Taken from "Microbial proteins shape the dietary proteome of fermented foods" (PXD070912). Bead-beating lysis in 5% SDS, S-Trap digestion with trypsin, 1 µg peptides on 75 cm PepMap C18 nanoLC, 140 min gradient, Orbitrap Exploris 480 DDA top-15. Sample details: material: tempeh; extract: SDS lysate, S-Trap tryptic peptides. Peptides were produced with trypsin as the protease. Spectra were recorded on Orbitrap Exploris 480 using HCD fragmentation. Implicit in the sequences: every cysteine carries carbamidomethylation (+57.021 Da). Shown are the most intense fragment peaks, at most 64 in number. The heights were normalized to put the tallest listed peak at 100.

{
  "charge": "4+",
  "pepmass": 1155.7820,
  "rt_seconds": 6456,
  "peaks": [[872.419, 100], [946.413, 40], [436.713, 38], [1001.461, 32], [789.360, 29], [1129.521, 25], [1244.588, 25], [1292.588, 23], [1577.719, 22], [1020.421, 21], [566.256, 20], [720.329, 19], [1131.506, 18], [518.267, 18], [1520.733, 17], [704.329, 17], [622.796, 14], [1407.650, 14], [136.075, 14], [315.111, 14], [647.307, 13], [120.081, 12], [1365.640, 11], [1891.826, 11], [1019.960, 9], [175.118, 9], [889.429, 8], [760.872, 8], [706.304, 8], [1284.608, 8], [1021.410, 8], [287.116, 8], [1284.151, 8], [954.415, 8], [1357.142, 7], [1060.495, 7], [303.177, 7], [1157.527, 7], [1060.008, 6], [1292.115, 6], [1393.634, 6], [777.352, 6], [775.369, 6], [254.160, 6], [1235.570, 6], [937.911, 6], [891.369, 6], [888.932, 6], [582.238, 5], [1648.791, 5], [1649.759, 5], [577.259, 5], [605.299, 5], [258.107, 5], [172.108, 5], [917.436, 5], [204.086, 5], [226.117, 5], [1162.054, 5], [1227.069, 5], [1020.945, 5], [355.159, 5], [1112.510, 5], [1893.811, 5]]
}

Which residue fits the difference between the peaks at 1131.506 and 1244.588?
Peak-to-peak difference 113.082; matches leucine or isoleucine (L/I), residue mass 113.084.

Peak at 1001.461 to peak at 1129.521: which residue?
Gap 128.060: glutamine (Q), residue mass 128.059.

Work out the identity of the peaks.
120.08 is imm F | 136.08 is imm Y | 175.12 is y1+ | 226.12 is int(PQ) | 254.16 is b2+ | 258.11 is int(QE) | 303.18 is y2+ | 315.11 is int(PGC) | 355.16 is int(PQE) | 436.71 is y7++ | 518.27 is y4+ | 566.26 is b10++ | 577.26 is int(PSTYQ) | 605.30 is b5+ | 622.80 is b11++ | 647.31 is y5+ | 704.33 is b12++ | 706.30 is int(PSTYQE) | 720.33 is b6+ | 760.87 is b13++ | 775.37 is y6+ | 777.35 is b7+ | 789.36 is y13++ | 872.42 is y7+ | 888.93 is b15++ | 889.43 is b15++ isotope | 917.44 is b16++ | 946.41 is y16++ | 1001.46 is y8+ | 1129.52 is y9+ | 1131.51 is b10+ | 1244.59 is b11+ | 1292.59 is y10+ | 1393.63 is y11+ | 1407.65 is b12+ | 1520.73 is b13+ | 1577.72 is y13+ | 1648.79 is b14+ | 1891.83 is y16+

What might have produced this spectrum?
RPSYTN(deam)GPQEIYIQQGNGIFGM(ox)IFPGCPSTYQEPQESQQR (prob. 90%) or RPSYTN(deam)GPQEIYIQQGNGIFGMIFP(ox)GCPSTYQEPQESQQR (prob. 10%)
The doubt is over which residue is modified.